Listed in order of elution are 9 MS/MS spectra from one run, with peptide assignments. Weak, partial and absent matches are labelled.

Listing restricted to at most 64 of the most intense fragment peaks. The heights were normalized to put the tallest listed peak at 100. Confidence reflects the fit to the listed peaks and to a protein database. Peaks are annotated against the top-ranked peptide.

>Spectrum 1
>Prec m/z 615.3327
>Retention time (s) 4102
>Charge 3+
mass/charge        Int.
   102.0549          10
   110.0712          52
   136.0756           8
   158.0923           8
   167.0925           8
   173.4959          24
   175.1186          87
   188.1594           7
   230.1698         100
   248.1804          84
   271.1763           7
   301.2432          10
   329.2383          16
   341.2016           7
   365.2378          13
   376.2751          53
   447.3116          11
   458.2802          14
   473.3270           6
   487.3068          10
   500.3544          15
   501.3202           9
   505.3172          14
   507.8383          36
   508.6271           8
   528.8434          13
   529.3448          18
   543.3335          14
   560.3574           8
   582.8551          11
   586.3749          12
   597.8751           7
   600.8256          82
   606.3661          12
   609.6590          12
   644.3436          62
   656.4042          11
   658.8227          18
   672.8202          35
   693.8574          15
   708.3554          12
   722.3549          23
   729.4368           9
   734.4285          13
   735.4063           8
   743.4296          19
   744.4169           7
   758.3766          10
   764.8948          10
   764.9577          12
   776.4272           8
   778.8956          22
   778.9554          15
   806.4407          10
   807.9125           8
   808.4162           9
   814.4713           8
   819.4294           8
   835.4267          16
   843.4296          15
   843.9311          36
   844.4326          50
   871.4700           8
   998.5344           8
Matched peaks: {"y1+": 175.12, "y4+": 500.35, "y11++": 600.83, "y13++": 693.86, "y14++": 758.38, "b1+": 329.24, "b2+": 458.28, "b4+": 644.34, "b7+": 871.47, "b11++": 672.82, "b12++": 722.35, "b13++": 778.90, "y1-NH3+": 158.09, "y2-NH3+": 271.18, "y7-NH3+": 819.43, "a1+": 301.24, "a3+": 501.32, "precursor-NH3+++": 609.66, "immonium E": 102.05, "immonium H": 110.07, "tag ion": 230.17}
Rank 1: (+229.16)-VEADVAGHGQEVLIR + a sodium ion in place of a proton (+21.982 Da) (site open) (confidence 90%)

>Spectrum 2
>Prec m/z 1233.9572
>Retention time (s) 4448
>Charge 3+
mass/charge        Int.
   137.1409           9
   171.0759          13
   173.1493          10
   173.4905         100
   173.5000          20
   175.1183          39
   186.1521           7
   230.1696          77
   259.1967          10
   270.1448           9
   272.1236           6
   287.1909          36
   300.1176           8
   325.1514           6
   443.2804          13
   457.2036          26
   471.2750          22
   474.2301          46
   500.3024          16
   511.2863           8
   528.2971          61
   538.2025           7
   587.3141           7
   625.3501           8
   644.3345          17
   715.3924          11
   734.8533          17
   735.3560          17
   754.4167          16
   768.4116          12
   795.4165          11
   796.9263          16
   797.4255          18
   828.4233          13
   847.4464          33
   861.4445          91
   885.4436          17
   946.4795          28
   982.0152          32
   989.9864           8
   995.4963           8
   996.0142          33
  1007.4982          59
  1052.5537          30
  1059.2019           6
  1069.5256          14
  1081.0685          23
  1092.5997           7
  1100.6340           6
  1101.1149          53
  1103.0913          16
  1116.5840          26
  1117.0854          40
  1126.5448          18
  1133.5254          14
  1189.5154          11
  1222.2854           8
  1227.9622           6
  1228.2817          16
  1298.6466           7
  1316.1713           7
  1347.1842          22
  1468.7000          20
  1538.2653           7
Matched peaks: {"y1+": 175.12, "y4+": 474.23, "y5+": 587.31, "y6+": 644.33, "y8+": 828.42, "y9+": 885.44, "y11+": 1069.53, "y12+": 1126.54, "y16+": 1468.70, "y16++": 734.85, "y22++": 989.99, "y27++": 1347.18, "y31++": 1538.27, "b1+": 287.19, "b3+": 471.28, "b4+": 528.30, "b5+": 625.35, "b7+": 795.42, "b9+": 1007.50, "b12++": 768.41, "b13++": 796.93, "b14++": 861.44, "b16++": 946.48, "b17++": 996.01, "b18++": 1052.55, "b19++": 1081.07, "b20++": 1116.58, "b25++": 1316.17, "y4-NH3+": 457.20, "a1+": 259.20, "a3+": 443.28, "a4+": 500.30, "precursor-H2O+++": 1227.96, "precursor-NH3+++": 1228.28, "int P(+15.99)G": 171.08, "int P(+15.99)GV": 270.14, "int P(+15.99)GT": 272.12, "int GEP(+15.99)": 300.12, "int GPP(+15.99)G": 325.15, "int P(+15.99)GVLGA": 511.29, "tag ion": 230.17, "y16++ M+1": 735.36, "b13++ M+1": 797.43, "b20++ M+1": 1117.09}
Rank 1: (+229.16)-GPSGPP(+15.99)GPDGNK(+229.16)GEP(+15.99)GVLGAP(+15.99)GTAGPSGPSGLP(+15.99)GER (confidence 75%)

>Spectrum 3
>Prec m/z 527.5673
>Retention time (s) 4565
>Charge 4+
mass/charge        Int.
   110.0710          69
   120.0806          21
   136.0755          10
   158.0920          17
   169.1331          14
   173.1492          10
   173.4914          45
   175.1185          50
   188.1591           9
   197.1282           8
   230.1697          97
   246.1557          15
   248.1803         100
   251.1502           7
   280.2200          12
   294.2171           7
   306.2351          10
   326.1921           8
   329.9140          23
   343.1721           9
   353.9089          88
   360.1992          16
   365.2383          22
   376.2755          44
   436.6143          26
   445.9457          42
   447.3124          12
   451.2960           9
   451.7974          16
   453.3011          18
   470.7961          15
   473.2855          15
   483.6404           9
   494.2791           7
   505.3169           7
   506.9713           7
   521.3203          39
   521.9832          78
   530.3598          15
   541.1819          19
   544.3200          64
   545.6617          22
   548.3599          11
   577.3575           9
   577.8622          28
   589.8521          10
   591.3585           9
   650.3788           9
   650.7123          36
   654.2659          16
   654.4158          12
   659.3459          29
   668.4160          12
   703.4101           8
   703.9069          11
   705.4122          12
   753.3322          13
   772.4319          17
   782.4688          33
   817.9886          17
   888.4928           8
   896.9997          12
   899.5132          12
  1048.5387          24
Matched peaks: {"y1+": 175.12, "y2+": 246.16, "y3+": 360.20, "y4+": 473.29, "y5+": 544.32, "y6+": 659.35, "y7+": 772.43, "y9+": 1048.54, "b1++": 294.22, "b3++": 530.36, "b3+++": 353.91, "b5++": 668.42, "b5+++": 445.95, "b6+++": 483.64, "b7++": 782.47, "b7+++": 521.98, "b8++": 817.99, "b8+++": 545.66, "y1-NH3+": 158.09, "y3-NH3+": 343.17, "immonium F": 120.08, "tag ion": 230.17}
Rank 1: (+229.16)-K(+229.16)K(+229.16)DFELN(+0.98)ALNAR (confidence 99%)
Order not fixed by the main ion series: K2-D3, F4-E5

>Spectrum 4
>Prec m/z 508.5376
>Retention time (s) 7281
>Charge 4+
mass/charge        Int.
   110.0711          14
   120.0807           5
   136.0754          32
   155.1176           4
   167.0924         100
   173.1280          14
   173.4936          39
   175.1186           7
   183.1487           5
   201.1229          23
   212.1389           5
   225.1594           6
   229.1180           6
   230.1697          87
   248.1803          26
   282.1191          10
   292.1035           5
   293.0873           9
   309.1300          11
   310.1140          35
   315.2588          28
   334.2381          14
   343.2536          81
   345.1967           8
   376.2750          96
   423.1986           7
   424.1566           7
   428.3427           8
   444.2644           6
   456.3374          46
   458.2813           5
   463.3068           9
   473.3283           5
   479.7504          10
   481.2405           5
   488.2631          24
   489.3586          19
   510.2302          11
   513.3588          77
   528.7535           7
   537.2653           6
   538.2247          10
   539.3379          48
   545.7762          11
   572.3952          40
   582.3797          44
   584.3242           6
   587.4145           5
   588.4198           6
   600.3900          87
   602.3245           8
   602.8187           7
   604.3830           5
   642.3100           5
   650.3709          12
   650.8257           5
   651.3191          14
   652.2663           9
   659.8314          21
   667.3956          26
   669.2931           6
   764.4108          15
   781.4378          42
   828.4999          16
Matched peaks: {"y1+": 376.28, "y2+": 539.34, "y3+": 667.40, "y4+": 781.44, "y5++": 488.26, "y6++": 545.78, "y7++": 602.32, "y8++": 659.83, "b1+": 343.25, "b2+": 456.34, "b3+": 513.36, "b4+": 600.39, "b6+": 828.50, "y3-NH3+": 650.37, "y4-NH3+": 764.41, "y5-NH3++": 479.75, "y6-NH3++": 537.27, "y8-H2O++": 650.83, "y8-NH3++": 651.32, "b4-H2O+": 582.38, "a1+": 315.26, "a2+": 428.34, "a4+": 572.40, "int SL-CO": 173.13, "int SL": 201.12, "int LD": 229.12, "int DH(+57.02)-CO": 282.12, "int H(+57.02)N": 309.13, "int DH(+57.02)": 310.11, "int IDH(+57.02)": 423.20, "int DH(+57.02)N": 424.16, "int DIDH(+57.02)": 538.22, "immonium H": 110.07, "immonium Y": 136.08, "tag ion": 230.17}
Rank 1: (+229.16)-LLGSLDIDH(+57.02)NQYK(+229.16) (confidence 90%)
Order not fixed by the main ion series: none

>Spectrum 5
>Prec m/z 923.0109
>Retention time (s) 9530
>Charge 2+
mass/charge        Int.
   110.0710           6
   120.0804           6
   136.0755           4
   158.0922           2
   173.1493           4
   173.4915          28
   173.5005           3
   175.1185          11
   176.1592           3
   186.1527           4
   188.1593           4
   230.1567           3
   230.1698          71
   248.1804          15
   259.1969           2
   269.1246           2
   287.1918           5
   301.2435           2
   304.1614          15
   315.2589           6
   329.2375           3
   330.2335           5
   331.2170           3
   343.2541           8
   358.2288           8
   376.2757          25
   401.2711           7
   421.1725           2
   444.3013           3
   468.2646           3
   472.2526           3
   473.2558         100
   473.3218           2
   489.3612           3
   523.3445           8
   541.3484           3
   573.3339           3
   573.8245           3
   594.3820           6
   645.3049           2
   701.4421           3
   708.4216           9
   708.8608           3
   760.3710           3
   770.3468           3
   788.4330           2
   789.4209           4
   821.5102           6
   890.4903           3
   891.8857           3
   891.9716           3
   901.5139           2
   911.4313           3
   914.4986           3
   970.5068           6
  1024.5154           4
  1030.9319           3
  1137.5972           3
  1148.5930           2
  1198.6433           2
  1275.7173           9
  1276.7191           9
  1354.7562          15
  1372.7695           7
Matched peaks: {"y1+": 376.28, "y2+": 523.34, "y3+": 594.38, "y4+": 708.42, "y5+": 821.51, "y9+": 1275.72, "y10+": 1372.77, "b1+": 287.19, "b2+": 358.23, "b3+": 473.26, "b7+": 911.43, "b8+": 1024.52, "b9+": 1137.60, "y10-H2O+": 1354.76, "a1+": 259.20, "a2+": 330.23, "precursor-NH3++": 914.50, "immonium F": 120.08, "tag ion": 230.17, "y9+ M+1": 1276.72}
Rank 1: (+229.16)-GADPE(-18.01)ETILNAFK(+229.16) (confidence 40%) or (+229.16)-GADPEE(-18.01)TILNAFK(+229.16) (confidence 40%) or (+229.16)-GADPEET(-18.01)ILNAFK(+229.16) (confidence 10%)
Same sequence; the site is what is uncertain.

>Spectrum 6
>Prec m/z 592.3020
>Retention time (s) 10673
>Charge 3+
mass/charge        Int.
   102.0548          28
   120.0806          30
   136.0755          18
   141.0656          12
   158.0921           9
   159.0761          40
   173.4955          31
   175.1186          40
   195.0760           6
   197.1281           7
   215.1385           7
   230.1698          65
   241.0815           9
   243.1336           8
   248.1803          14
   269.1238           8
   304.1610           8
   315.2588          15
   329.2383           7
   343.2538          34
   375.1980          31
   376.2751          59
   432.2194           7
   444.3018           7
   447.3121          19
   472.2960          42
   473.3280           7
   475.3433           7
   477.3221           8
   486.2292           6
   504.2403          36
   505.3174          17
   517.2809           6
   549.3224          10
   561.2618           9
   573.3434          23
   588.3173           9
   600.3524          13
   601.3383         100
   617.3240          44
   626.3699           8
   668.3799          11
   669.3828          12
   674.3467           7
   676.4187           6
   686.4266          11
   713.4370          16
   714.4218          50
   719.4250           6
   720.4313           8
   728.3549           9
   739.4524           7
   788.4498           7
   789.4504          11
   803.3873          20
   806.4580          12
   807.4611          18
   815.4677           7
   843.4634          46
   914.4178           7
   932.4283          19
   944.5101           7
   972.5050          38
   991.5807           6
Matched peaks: {"y1+": 175.12, "y2+": 304.16, "y3+": 375.20, "y4+": 504.24, "y5+": 617.32, "y6+": 803.39, "y7+": 932.43, "b1+": 343.25, "b2+": 472.30, "b3+": 601.34, "b4+": 714.42, "b5+": 843.46, "b6+": 972.51, "y1-NH3+": 158.09, "y4-H2O+": 486.23, "y7-H2O+": 914.42, "a1+": 315.26, "a2+": 444.30, "a3+": 573.34, "a4+": 686.43, "a5+": 815.47, "a6+": 944.51, "int EL-CO": 215.14, "int EL": 243.13, "immonium E": 102.05, "tag ion": 230.17}
Rank 1: (+229.16)-IEELEEE(+57.02)IEAER (confidence 35%) or (+229.16)-IEELEEE(+57.02)LEAER (confidence 35%)
The I/L forms fit the peaks equally well.

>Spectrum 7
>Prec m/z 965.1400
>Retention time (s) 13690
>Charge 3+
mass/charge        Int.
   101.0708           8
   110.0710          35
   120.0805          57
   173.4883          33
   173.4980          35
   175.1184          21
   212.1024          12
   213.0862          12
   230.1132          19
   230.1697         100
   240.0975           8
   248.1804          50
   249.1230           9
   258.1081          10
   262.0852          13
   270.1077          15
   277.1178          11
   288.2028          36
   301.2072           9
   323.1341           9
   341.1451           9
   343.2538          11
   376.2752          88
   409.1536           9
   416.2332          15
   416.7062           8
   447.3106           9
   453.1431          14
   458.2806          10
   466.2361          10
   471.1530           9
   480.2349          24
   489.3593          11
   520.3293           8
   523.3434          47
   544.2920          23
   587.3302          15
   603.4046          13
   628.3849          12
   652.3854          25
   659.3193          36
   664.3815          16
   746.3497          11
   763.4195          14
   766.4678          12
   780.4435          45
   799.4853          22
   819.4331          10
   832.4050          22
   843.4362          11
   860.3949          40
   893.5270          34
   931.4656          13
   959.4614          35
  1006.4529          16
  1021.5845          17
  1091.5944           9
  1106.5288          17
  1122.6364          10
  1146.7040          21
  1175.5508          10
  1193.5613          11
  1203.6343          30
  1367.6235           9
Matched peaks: {"y1+": 376.28, "y2+": 523.34, "y3+": 652.39, "y4+": 780.44, "y5+": 893.53, "y6+": 1021.58, "y7+": 1122.64, "b1+": 301.21, "b2+": 416.23, "b4+": 544.29, "y4-NH3+": 763.42, "precursor-NH3+++": 959.46, "immonium Q": 101.07, "immonium F": 120.08, "tag ion": 230.17}
Rank 1: (+229.16)-ADGANS(+27.99)NVFSM(+15.99)FEQTQIQEFK(+229.16) (confidence 45%) or (+229.16)-ADGANSNVFS(+27.99)M(+15.99)FEQTQIQEFK(+229.16) (confidence 40%)
Same sequence; the site is what is uncertain.

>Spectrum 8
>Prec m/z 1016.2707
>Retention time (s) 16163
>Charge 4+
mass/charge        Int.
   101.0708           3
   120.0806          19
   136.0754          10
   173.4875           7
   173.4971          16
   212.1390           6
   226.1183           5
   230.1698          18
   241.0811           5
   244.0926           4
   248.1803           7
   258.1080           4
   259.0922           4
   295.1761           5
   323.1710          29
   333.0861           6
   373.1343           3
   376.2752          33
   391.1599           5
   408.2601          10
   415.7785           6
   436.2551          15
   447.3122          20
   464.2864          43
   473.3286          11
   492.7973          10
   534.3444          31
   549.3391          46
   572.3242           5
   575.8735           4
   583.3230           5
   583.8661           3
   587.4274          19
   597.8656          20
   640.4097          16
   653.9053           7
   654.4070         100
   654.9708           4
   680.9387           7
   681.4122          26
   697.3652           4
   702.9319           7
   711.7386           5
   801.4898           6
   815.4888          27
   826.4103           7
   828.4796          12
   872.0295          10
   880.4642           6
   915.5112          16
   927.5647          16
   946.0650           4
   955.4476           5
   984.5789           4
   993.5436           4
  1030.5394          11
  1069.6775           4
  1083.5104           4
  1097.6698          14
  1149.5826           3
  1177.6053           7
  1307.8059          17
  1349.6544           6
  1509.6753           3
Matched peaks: {"y1+": 376.28, "y2+": 447.31, "y3+": 534.34, "y4+": 681.41, "y5+": 828.48, "y6+": 915.51, "y7+": 1030.54, "y8+": 1177.61, "y10+": 1349.65, "y11+": 1509.68, "b1+": 587.43, "b4+": 927.56, "b4++": 464.29, "b5+": 984.58, "b5++": 492.80, "b6+": 1097.67, "b6++": 549.34, "b7++": 597.87, "b8+": 1307.81, "b8++": 654.41, "b9++": 702.93, "b11++": 815.49, "b12++": 872.03, "a6+": 1069.68, "int PQ": 226.12, "int EE-H2O": 241.08, "int QN(+0.98)": 244.09, "int EQ": 258.11, "int EE": 259.09, "int PPQ": 323.17, "int C(+57.02)GD": 333.09, "int NEE": 373.13, "int FNE": 391.16, "int LPPQ": 436.26, "int PPQIF": 583.32, "int PPQIFN": 697.37, "immonium Q": 101.07, "immonium F": 120.08, "immonium Y": 136.08, "tag ion": 230.17}
Rank 1: (+229.16)-K(+229.16)PQN(+0.98)GIPLPPQIFNEEQYC(+57.02)GDFDSFFSAK(+229.16) (confidence 95%)
Order not fixed by the main ion series: P2-N4, P10-Q11, F13-Y18, G20-D21

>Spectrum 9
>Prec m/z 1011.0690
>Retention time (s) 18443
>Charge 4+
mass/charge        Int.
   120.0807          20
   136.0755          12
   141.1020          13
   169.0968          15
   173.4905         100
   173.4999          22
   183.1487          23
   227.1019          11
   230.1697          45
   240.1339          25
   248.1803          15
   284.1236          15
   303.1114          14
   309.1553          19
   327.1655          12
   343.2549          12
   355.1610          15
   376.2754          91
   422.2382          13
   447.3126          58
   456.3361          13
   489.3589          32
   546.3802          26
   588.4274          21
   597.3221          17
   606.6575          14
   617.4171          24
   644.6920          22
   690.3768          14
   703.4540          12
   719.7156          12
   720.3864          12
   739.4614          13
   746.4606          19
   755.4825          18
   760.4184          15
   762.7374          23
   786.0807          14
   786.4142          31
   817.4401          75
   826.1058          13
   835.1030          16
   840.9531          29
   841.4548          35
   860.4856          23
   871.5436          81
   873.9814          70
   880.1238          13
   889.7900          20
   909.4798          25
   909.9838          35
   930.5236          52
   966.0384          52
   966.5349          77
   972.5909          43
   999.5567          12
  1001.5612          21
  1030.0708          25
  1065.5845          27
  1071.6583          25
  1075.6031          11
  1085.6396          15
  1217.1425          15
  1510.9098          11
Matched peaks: {"y1+": 376.28, "y2+": 489.36, "y3+": 588.43, "y4+": 703.45, "y6+": 871.54, "y7+": 972.59, "y8+": 1071.66, "y13+": 1510.91, "b1+": 343.25, "b2+": 456.34, "b5+": 755.48, "int PAA": 240.13, "int PAD": 284.12, "int PAAS": 327.17, "tag ion": 230.17}
Rank 1: (+229.16)-LLLADE(+43.99)NGHVGGLNLLAAGAMAGVPAASLVTPADVIK(+229.16) (confidence 30%)

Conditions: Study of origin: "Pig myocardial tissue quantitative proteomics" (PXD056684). Taxonomy: Sus scrofa domesticus. Myocardial proteins were digested with trypsin on 30K filters and labelled with TMT10plex. Peptides were separated on a 50 cm C18 nano-column with a 300 min gradient and analysed on an Orbitrap Fusion by DDA with HCD fragmentation. Sample details: strain: Large White; material: myocardial tissue. The digestion used trypsin. The instrument in this experiment was Orbitrap Fusion; ions were fragmented by HCD.